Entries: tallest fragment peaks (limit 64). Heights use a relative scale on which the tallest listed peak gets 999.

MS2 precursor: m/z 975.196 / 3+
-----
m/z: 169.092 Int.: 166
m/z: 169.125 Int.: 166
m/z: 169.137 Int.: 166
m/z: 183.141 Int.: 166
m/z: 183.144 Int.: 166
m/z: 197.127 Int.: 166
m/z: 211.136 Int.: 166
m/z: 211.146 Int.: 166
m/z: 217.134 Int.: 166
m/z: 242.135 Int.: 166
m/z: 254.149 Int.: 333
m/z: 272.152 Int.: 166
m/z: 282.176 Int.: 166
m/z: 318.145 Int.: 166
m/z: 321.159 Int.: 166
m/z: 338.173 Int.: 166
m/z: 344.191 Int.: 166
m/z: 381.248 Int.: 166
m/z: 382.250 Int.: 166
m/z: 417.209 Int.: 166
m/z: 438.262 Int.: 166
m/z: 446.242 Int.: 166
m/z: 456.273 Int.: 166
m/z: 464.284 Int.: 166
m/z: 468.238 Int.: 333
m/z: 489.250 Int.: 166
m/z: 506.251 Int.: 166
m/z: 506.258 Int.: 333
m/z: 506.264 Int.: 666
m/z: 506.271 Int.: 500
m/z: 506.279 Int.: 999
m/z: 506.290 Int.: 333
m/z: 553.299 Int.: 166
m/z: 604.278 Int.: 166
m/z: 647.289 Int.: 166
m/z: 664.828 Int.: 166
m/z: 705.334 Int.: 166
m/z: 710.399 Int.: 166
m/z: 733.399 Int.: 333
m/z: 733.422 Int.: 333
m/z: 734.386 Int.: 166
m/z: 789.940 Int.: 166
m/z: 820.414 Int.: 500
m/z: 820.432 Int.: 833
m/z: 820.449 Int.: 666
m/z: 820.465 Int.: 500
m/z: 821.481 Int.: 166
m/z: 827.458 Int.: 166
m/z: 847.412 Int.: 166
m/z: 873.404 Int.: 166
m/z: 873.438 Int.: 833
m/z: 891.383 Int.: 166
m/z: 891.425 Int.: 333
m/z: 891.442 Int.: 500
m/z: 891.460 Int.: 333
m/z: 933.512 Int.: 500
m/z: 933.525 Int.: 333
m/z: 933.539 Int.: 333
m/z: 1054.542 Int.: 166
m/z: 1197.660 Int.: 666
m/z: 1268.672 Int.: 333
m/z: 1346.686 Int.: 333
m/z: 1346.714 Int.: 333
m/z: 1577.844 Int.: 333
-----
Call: PFVGM[Oxidation]LETPVTSAPIVATYLSNLPAYR (90%)
Modifications: oxidation on M5
Molecular formula: C135H211N31O39S
Matched intensity: 26%
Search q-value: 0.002
Protein match: Photosystem I reaction center subunit XI, chloroplastic (CHLRE_12g486300v5, A8IL32)
Precursor neutral mass: 2922.566 Da
Cleavage: one end was not made by the enzyme
Residues the ladder does not order: P1-V3, G4-T8, P9-A13, P14-V16, A17-Y19, N22-L23, P24-R27
Matched peaks: y7 (820.432), y4 (506.271), y8 (933.512), y6 (733.399), b8 (891.425), y11 (1268.672), b13 (1346.686), y14 (1577.844), a2 (217.134), internal-GM[Oxidation]L (318.145), y2-NH3 (321.159), b3 (344.191), internal-APIV (381.248), y4-NH3 (489.250), internal-PVTSAP (553.299), b8-H2O (873.404)

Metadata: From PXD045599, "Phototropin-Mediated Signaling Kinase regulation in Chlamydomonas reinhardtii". This one is from Chlamydomonas reinhardtii. Proteins were subjected to digestion with trypsin. Instrument of acquisition: TripleTOF 5600.